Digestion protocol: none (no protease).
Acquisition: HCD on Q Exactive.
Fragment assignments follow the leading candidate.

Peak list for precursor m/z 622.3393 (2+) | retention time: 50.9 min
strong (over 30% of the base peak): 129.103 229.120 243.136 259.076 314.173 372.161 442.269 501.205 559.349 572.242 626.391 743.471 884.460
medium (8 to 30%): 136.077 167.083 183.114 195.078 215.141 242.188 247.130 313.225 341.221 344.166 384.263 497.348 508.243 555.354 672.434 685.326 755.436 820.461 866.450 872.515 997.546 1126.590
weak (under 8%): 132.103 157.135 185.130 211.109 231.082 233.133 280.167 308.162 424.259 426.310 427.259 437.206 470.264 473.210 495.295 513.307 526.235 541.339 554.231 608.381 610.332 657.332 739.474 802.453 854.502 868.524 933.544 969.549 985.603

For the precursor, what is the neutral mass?
1242.664 Da; that is (m/z − 1.00728) times 2.

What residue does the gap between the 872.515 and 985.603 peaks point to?
Measured gap 113.088 versus residue mass 113.084: a match to leucine or isoleucine (L/I).

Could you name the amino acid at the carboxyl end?
Valine, written V.

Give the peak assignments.
247.13 is y2+ +EV | 559.35 is y5+ +KAL | 672.43 is y6+ +I | 743.47 is y7+ +A | 872.52 is y8+ +E | 985.60 is y9+ +L | 259.08 is b2+ +(pyro)-QM(ox) | 372.16 is b3+ +L | 501.21 is b4+ +E | 572.24 is b5+ +A | 685.33 is b6+ +I | 884.46 is b8+ +KA | 997.55 is b9+ +L | 1126.59 is b10+ +E | 229.12 is y2-H2O+ | 541.34 is y5-H2O+ | 854.50 is y8-H2O+ | 195.08 is b2-CH4SO+ | 308.16 is b3-CH4SO+ | 437.21 is b4-CH4SO+ | 508.24 is b5-CH4SO+ | 554.23 is b5-H2O+ | 820.46 is b8-CH4SO+ | 866.45 is b8-H2O+ | 933.54 is b9-CH4SO+ | 231.08 is a2+ | 344.17 is a3+ | 473.21 is a4+ | 657.33 is a6+ | 969.55 is a9+ | 157.14 is int AI-CO | 185.13 is int AI | 215.14 is int LE-CO | 242.19 is int IK | 243.14 is int LE | 313.23 is int AIK | 314.17 is int LEA | 384.26 is int AIKA | 426.31 is int IKAL | 427.26 is int LEAI | 442.27 is int EAIK

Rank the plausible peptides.
(pyro)-QM(ox)LEAIKALEV, 99%

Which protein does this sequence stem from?
Zinc finger protein 131 (ZNF131, P52739), residues 113 to 123.

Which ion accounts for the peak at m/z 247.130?
The ion y2+ gives the peak at m/z 247.130; it corresponds to the last 2 residues (EV), charge 1+.

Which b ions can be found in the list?
b2, b3, b4, b5, b6, b8, b9 and b10.

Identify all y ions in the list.
y2, y5, y6, y7, y8 and y9.